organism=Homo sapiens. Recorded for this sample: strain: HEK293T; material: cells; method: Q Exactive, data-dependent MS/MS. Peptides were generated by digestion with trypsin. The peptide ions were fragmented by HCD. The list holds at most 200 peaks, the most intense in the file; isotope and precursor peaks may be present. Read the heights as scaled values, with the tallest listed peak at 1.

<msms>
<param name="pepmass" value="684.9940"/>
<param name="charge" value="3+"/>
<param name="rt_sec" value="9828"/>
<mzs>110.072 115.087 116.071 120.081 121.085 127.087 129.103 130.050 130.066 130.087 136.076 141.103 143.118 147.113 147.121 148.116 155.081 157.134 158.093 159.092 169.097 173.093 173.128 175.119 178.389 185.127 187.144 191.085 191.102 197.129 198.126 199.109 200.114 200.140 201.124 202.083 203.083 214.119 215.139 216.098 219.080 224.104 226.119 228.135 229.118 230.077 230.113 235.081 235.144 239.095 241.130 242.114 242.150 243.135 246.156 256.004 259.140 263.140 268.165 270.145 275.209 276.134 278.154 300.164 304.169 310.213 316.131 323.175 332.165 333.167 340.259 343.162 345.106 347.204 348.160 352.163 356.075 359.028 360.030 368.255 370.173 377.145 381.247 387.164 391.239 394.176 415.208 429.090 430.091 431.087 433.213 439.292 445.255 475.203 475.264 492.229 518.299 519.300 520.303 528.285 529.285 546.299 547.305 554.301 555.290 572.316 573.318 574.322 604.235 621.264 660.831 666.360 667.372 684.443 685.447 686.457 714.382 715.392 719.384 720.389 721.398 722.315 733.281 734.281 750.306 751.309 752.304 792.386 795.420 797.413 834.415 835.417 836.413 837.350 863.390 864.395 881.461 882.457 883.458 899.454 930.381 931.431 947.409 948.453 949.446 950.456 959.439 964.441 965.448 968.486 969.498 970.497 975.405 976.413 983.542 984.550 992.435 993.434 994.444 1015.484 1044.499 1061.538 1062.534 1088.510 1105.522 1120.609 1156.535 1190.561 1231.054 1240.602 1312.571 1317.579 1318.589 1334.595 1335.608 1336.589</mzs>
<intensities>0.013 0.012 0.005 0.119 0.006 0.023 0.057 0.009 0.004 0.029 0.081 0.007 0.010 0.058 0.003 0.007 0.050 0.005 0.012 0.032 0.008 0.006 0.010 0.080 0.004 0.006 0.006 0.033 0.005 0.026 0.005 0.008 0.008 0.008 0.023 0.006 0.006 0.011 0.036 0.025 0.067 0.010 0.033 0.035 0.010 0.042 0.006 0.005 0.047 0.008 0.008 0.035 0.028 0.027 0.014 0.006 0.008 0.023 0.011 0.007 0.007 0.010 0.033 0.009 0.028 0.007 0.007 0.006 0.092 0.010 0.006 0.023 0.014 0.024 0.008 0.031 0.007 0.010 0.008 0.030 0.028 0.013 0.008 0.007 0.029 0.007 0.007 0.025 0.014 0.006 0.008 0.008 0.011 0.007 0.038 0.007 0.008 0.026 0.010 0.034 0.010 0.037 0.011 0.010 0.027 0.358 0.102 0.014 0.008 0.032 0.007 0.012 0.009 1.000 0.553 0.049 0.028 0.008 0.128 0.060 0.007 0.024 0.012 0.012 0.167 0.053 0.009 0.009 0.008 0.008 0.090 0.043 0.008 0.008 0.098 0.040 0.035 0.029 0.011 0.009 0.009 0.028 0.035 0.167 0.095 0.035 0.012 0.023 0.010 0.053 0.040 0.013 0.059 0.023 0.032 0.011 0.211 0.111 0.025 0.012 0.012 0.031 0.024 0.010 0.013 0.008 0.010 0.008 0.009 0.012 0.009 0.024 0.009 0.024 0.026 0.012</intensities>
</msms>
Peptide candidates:
1) (+43.01)-RYEEELEINDFPQTAR | secure
Bonds covered: 13 of 15
Source protein: Probable ATP-dependent RNA helicase DDX46 (DDX46, Q7L014)
Taxon: Homo sapiens
Order taken from the database: Y2-E4
Fragment assignments:
  175.12 y1
  246.16 y2
  347.20 y3
  475.26 y4
  572.32 y5
  719.38 y6
  834.42 y7
  948.45 y8
  1061.54 y9
  200.11 b1
  621.26 b4
  750.31 b5
  863.39 b6
  992.44 b7
  1105.52 b8
  1334.60 b10
  158.09 y1-17
  554.30 y5-18
  555.29 y5-17
  931.43 y8-17
  604.24 b4-17
  733.28 b5-17
  975.41 b7-17
  722.32 a5
  964.44 a7
  155.08 int(TA-18)
  173.09 int(TA)
  198.13 int(PQ-28)
  200.14 int(IN-28)
  202.08 int(ND-28)
  215.14 int(EL-28)
  226.12 int(PQ)
  228.14 int(IN)
  230.08 int(ND)
  230.11 int(QT)
  243.14 int(EL)
  343.16 int(IND)
  377.15 int(NDF)
  120.08 imm F
  136.08 imm Y
  121.09 imm F 13C
  573.32 y5 13C
  574.32 y5 13C2
  720.39 y6 13C
  721.40 y6 13C2
  751.31 b5 13C
  835.42 y7 13C
  836.41 y7 13C2
  864.40 b6 13C
  965.45 a7 13C
  976.41 b7-17 13C
  993.43 b7 13C
  994.44 b7 13C2
  1062.53 y9 13C
  1335.61 b10 13C